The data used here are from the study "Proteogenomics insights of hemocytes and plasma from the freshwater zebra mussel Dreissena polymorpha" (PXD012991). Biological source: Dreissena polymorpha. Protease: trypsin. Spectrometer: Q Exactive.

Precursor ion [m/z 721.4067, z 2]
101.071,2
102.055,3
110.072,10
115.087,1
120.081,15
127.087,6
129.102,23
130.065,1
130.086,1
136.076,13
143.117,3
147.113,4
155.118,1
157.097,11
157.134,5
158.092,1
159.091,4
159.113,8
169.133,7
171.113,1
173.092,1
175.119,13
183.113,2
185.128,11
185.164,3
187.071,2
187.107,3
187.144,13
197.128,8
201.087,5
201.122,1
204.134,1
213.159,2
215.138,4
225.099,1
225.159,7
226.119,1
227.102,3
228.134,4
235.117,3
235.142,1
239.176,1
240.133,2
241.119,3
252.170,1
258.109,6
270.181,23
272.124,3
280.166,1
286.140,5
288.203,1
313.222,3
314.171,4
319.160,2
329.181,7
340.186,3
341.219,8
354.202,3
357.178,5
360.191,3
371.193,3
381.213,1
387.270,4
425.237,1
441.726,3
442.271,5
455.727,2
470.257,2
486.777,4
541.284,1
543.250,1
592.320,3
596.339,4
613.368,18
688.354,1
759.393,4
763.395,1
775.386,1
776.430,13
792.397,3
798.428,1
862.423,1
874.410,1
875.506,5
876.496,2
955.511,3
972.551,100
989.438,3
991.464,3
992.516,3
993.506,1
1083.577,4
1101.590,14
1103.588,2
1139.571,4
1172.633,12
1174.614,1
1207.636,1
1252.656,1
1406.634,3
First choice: GVLAEPVYPEIVR [99%]
Formula: C67H108N16O19
Monoisotopic mass: 1440.7977 Da
Mass error: +0.8 ppm
Bond coverage: 9 of 12
Source protein: Serine/threonine protein phosphatase 2A regulatory subunit (DPMN_174582, A0A9D4IH93)
Protein positions: 102-114
Neutral mass: 1440.799 Da
Fragment annotation: 175.119 is y1, 387.270 is y3, 613.368 is y5, 776.430 is y6, 875.506 is y7, 972.551 is y8, 486.777 is y8(2+), 1101.590 is y9, 1172.633 is y10, 157.097 is b2, 270.181 is b3, 341.219 is b4, 470.257 is b5, 158.092 is y1-17, 596.339 is y5-17, 759.393 is y6-17, 955.511 is y8-17, 1083.577 is y9-18, 252.170 is b3-18, 129.102 is a2, 313.222 is a4, 157.134 is LA-28 internal, 169.133 is PV-28 internal, 173.092 is AE-28 internal, 185.128 is LA internal, 185.164 is VL-28 internal, 197.128 is PV internal, 201.087 is AE internal, 213.159 is VL internal, 227.102 is EP internal, 314.171 is LAE internal, 340.186 is PEI internal, 360.191 is PVY internal, 102.055 is immonium E, 136.076 is immonium Y